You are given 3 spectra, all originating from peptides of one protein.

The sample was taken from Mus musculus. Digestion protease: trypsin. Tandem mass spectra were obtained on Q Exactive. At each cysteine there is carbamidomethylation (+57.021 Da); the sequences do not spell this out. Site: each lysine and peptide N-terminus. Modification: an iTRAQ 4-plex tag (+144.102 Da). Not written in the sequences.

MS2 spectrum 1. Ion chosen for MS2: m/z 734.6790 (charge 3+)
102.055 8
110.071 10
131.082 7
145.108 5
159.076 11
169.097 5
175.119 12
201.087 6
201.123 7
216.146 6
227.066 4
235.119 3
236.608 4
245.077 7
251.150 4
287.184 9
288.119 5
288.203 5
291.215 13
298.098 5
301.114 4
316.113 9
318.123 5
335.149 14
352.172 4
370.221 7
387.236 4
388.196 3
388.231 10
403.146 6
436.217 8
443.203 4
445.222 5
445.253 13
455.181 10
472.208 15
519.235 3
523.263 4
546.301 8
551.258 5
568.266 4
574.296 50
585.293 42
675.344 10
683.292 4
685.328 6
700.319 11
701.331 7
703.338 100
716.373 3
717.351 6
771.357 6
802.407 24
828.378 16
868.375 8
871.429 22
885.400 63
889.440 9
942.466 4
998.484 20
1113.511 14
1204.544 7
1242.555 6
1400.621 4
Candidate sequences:
1. AATGEEVSAEDLGGADLHCR (0.99)
Peak annotations:
102.055  imm(E)
110.071  imm(H)
131.082  internal TG-CO
145.108  intact tag
159.076  internal TG
175.119  y1
201.087  internal AE
216.146  b1
227.066  internal ED-H2O
236.608  y3^2
245.077  internal ED
251.150  internal LH
287.184  b2
288.119  internal TGE
298.098  internal HC
301.114  internal GGAD
316.113  internal GEE
318.123  y2-NH3
335.149  y2
370.221  b3-H2O
388.231  b3
403.146  internal SAED
443.203  y8^2
445.253  b4
455.181  y3-NH3
472.208  y3
546.301  a5
568.266  y4-NH3
574.296  b5
585.293  y4
675.344  a6
683.292  y5-NH3
685.328  b6-H2O
700.319  y5
703.338  b6
771.357  y6
802.407  b7
828.378  y7
868.375  y8-NH3
871.429  b8-H2O
885.400  y8
889.440  b8
942.466  b9-H2O
998.484  y9
1113.511  y10
1204.544  b11
1242.555  y11
1400.621  y13

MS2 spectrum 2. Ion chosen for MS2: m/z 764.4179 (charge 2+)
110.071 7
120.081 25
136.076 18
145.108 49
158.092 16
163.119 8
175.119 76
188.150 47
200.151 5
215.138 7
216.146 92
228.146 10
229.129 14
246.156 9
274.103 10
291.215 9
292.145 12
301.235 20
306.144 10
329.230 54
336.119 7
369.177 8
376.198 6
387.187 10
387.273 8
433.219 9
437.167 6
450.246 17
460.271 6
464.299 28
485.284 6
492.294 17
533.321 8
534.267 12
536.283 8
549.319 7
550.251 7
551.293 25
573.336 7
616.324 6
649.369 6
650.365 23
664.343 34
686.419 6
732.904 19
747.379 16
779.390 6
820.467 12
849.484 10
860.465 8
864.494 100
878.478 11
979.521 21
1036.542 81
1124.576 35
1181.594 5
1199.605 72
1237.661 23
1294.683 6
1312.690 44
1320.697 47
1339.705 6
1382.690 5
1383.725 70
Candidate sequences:
1. ALYGDTLVTGFAR (0.99)
Peak annotations:
120.081  imm(F)
136.076  imm(Y)
145.108  intact tag
158.092  y1-NH3
175.119  y1
188.150  a1
215.138  internal TL
216.146  b1
228.146  y2-H2O
229.129  y2-NH3
246.156  y2
274.103  internal GDT
301.235  a2
306.144  internal TGF
329.230  b2
336.119  internal YGD
376.198  y3-NH3
387.187  internal GDTL
433.219  y4-NH3
437.167  internal YGDT
450.246  y4
464.299  a3
492.294  b3
534.267  y5-NH3
549.319  b4
551.293  y5
650.365  y6
664.343  b5
747.379  b6-H2O
860.465  b7-H2O
864.494  y8
878.478  b7
979.521  y9
1036.542  y10
1181.594  y11-H2O
1199.605  y11
1294.683  y12-H2O
1312.690  y12

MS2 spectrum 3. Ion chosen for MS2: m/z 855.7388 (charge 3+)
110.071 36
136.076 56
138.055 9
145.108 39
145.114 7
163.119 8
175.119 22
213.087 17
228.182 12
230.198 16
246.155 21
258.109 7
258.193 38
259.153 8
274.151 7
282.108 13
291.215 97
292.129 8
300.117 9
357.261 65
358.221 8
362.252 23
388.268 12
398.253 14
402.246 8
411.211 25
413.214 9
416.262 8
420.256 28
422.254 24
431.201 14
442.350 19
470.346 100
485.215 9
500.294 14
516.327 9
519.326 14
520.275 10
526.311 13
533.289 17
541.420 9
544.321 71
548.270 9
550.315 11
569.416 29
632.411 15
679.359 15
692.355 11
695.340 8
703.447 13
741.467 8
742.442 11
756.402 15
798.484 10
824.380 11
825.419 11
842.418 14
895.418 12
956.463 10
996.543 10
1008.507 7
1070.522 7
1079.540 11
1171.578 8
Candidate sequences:
1. LGTQPDSASSTYQENYEQMK (0.99)
Peak annotations:
136.076  imm(Y)
145.108  intact tag
230.198  a1
258.193  b1
282.108  internal PDS-H2O
291.215  y1
300.117  internal PDS
388.268  a3
398.253  b3-H2O
416.262  b3
422.254  y2
516.327  a4
526.311  b4-H2O
533.289  y3-NH3
544.321  b4
550.315  y3
679.359  y4
756.402  b6
825.419  b7-H2O
842.418  y5
956.463  y6
1070.522  b10-H2O
1171.578  b11-H2O

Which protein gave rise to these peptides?
Methylcrotonoyl-CoA carboxylase beta chain, mitochondrial (Mccc2, Q3ULD5).

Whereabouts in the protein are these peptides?
LGTQPDSASSTYQENYEQMK (31-50), AATGEEVSAEDLGGADLHCR (249-268), ALYGDTLVTGFAR (349-361).

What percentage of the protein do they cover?
Coverage: 53 of 563 residues, 9%.